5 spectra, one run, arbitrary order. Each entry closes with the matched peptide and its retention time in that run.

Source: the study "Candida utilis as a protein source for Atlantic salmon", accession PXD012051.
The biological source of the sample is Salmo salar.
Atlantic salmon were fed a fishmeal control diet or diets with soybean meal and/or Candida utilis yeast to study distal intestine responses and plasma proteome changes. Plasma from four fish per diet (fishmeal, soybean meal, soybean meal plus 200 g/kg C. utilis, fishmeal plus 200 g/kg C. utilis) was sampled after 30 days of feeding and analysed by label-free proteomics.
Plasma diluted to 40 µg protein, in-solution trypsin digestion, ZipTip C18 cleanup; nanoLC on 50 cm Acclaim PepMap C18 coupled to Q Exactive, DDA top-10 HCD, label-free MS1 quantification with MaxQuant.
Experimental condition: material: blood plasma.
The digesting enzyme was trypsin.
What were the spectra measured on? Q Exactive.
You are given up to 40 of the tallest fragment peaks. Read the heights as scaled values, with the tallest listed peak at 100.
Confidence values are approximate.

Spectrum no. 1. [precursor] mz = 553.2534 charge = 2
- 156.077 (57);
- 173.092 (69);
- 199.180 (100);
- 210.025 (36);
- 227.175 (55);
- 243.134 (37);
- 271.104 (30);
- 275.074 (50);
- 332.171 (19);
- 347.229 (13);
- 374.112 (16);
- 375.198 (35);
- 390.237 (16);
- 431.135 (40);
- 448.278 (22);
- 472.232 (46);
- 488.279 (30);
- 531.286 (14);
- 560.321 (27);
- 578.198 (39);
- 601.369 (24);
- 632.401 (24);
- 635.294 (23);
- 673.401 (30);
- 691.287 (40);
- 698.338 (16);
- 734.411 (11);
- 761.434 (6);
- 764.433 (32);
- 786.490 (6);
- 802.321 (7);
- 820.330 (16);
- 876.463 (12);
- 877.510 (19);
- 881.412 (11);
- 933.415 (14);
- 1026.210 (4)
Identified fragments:
173.092 b2
156.077 y1
431.135 y4
691.287 y6
578.198 y5
271.104 y2
820.330 y7
374.112 y3
933.415 y8
802.321 y7-H2O
Best match: TALELFGCDH
ID confidence: very strong
Retention time: 88.7 min

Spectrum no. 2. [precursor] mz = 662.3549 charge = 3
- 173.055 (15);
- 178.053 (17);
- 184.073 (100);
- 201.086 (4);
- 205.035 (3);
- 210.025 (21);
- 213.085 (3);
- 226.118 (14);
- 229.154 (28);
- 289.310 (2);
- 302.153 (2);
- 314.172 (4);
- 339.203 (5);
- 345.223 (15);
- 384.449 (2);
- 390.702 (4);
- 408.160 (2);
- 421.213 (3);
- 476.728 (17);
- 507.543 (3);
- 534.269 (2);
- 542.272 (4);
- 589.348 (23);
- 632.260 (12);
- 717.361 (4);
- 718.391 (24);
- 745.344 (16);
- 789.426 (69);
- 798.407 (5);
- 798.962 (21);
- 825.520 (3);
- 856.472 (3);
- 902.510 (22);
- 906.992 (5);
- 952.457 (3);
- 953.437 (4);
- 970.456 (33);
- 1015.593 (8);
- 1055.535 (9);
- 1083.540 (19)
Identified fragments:
789.426 y7
970.456 b8
718.391 y6
589.348 y5
902.510 y8
798.962 y14 2+
1083.540 b9
476.728 b8-H2O 2+
745.344 b6
173.055 b1
345.223 y3
226.118 int PQ
632.260 b5
1015.593 y9
906.992 y16 2+
339.203 int IPQ
953.437 b8-NH3
201.086 int AE
314.172 int IAE
542.272 b9 2+
856.472 y15 2+
302.153 int IMG
Best match: [Carbamyl]-ETDSRIPQLIAEIMGLR
ID confidence: strong
Retention time: 158.6 min

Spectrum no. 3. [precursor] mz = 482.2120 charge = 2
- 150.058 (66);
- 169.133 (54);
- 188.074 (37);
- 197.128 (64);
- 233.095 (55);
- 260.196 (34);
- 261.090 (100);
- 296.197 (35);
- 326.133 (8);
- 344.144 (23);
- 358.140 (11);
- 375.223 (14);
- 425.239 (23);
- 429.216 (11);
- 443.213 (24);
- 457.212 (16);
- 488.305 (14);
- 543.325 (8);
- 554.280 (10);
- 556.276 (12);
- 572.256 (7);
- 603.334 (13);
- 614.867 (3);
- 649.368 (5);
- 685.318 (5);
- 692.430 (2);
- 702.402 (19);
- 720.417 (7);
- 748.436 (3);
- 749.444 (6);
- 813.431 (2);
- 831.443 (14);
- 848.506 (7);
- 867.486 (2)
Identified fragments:
261.090 b2
150.058 y1
233.095 a2
296.197 int PVV
425.239 int EPVV
457.212 b4
556.276 b5
358.140 b3
429.216 a4
554.280 int PVVEE
685.318 b6
Best match: MEPVVEEM
ID confidence: very strong
Retention time: 76.5 min

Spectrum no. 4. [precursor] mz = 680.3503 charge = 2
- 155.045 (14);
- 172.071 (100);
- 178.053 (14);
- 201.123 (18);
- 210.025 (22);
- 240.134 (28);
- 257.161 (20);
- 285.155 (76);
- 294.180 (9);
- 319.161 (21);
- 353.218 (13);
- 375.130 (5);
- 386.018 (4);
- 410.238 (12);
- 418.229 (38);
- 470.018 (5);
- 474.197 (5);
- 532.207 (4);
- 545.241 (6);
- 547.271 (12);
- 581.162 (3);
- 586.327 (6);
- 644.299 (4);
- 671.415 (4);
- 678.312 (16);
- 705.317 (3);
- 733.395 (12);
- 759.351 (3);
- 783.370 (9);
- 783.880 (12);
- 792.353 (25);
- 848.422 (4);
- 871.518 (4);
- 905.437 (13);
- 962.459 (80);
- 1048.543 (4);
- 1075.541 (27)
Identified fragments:
172.071 b2
962.459 y9
285.155 b3
418.229 y4
1075.541 y10
792.353 y7
319.161 y3
257.161 a3
678.312 y6
155.045 b2-NH3
905.437 y8
547.271 y5
375.130 int NME
474.197 int NMEV
Best match: GNLLGLNMEVGDK
ID confidence: very strong
Retention time: 88.5 min

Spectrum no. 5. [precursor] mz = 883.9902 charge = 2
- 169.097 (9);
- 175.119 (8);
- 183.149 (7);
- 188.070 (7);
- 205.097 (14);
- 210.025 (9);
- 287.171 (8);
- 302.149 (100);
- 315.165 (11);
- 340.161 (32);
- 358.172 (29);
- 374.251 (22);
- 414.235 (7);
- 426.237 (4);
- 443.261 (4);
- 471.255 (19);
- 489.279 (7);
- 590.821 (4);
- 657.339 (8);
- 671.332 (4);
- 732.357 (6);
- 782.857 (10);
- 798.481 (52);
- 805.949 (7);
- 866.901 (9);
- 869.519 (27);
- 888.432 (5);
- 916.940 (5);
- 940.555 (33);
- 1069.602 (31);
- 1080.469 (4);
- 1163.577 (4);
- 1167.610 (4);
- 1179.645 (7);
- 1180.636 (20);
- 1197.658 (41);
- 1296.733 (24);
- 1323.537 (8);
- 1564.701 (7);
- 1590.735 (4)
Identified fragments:
798.481 y7
1197.658 y11
940.555 y9
340.161 b4-H2O
1069.602 y10
358.172 b4
869.519 y8
1296.733 y12
374.251 y3
1180.636 y11-NH3
471.255 b5
315.165 int DKA
169.097 int AP
175.119 y1
489.279 y4
414.235 int VDKA
805.949 y16 2+
1179.645 b12
590.821 y11-NH3 2+
443.261 a5
Best match: [Carbamyl]-IGSGLVQEAAPLVDKAR
ID confidence: strong
Retention time: 105.3 min